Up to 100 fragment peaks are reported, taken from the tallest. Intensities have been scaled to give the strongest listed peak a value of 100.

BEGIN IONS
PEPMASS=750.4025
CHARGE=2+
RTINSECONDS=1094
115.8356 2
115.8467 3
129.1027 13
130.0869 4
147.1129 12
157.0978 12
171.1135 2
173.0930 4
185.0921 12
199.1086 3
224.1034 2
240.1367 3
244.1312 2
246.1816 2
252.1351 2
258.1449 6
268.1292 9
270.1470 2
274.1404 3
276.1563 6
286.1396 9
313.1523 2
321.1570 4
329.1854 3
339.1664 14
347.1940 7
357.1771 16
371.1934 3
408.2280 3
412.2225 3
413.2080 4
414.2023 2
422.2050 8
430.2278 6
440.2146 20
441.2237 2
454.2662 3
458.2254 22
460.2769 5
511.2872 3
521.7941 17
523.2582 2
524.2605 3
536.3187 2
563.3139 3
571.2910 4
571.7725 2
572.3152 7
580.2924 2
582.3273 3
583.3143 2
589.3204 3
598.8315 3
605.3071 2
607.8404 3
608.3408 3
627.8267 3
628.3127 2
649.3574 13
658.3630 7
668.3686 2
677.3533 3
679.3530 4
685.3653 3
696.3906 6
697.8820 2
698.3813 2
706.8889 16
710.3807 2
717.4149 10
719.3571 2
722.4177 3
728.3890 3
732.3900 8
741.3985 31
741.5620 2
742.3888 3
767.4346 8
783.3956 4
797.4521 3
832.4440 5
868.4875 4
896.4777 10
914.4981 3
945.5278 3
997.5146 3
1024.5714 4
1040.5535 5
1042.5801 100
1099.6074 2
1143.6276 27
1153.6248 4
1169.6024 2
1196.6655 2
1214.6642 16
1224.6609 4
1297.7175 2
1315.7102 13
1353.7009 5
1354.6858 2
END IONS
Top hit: SPTATPLDKELAEK [0.99]
Elemental formula: C65H110N16O24; Calculated monoisotopic mass: 1498.7879 Da; Error: +1.7 ppm; Explained intensity: 79%; Cleavages seen: 13 of 13; Source protein: inorganic diphosphatase (ppaC, Q6M0Q0); Taxon: Methanococcus maripaludis; Measured neutral mass: 1498.790 Da; Order not shown by the fragments: none
Peaks accounted for: 129.1027 y1-H2O; 130.0869 y1-NH3; 147.1129 y1; 157.0978 a2; 171.1135 int(PT-CO); 173.0930 int(TA); 185.0921 b2; 199.1086 int(PT); 244.1312 int(DK); 252.1351 int(PTA-H2O); 258.1449 a3; 268.1292 b3-H2O; 270.1470 int(PTA); 274.1404 int(TAT); 276.1563 y2; 286.1396 b3; 329.1854 y3-H2O; 339.1664 b4-H2O; 347.1940 y3; 357.1771 b4; 371.1934 int(PTAT); 430.2278 a5; 440.2146 b5-H2O; 454.2662 int(PLDK); 458.2254 b5; 460.2769 y4; 521.7941 y9 2+; 563.3139 y10-H2O 2+; 572.3152 y10 2+; 583.3143 int(PLDKE); 589.3204 y5; 598.8315 y11-H2O 2+; 607.8404 y11 2+; 608.3408 y11 2+ isotope; 649.3574 y12-H2O 2+; 658.3630 y12 2+; 668.3686 b7; 677.3533 b13 2+; 696.3906 int(PLDKEL); 697.8820 y13-H2O 2+; 698.3813 y13-NH3 2+; 706.8889 y13 2+; 717.4149 y6; 741.3985 precursor-H2O 2+; 783.3956 b8; 832.4440 y7; 945.5278 y8; 1024.5714 y9-H2O; 1042.5801 y9; 1143.6276 y10; 1153.6248 b11; 1196.6655 y11-H2O; 1214.6642 y11; 1224.6609 b12; 1297.7175 y12-H2O; 1315.7102 y12; 1353.7009 b13

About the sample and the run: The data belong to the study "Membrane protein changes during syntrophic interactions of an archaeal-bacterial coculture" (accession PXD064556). The study's record names Nitratidesulfovibrio vulgaris str. Hildenborough and Methanococcus maripaludis S2. Stationary-phase cells pelleted, washed, sonicated in Tris; 100 µg protein reduced, alkylated and trypsin-digested by protein aggregation capture; peptides analysed by EASY nanoLC1000 with Orbitrap Exploris 480 MS/MS, label-free. Conditions of this sample: treatment: monoculture; material: whole cells; medium: CCMA medium, anaerobic, 37 °C; time: stationary phase. The sample was digested using trypsin. Fragmentation was carried out by HCD, with Orbitrap Exploris 480 as the instrument.